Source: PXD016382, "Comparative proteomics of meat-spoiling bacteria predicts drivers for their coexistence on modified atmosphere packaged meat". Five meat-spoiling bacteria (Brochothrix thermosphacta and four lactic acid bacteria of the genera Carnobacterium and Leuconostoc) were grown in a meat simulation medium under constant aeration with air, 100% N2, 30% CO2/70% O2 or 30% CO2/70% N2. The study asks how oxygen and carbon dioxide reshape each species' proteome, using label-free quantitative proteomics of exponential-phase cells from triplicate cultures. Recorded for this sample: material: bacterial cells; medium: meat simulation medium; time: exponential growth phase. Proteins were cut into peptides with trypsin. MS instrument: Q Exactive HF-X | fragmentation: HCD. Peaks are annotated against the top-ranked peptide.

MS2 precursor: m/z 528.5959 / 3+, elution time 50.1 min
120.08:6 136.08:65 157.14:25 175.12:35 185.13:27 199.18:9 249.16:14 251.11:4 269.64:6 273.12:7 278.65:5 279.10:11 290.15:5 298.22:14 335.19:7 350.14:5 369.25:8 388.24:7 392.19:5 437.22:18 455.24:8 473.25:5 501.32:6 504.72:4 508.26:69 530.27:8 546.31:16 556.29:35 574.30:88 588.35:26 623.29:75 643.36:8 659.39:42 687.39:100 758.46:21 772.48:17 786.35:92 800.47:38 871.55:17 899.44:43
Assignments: 120.08 -> Imm-F, 199.18 -> a2+, 350.14 -> y6-H2O++
Best match: LIGAHFVEN[Deamidated]HDMSL [35%]
Measured neutral mass: 1582.766 Da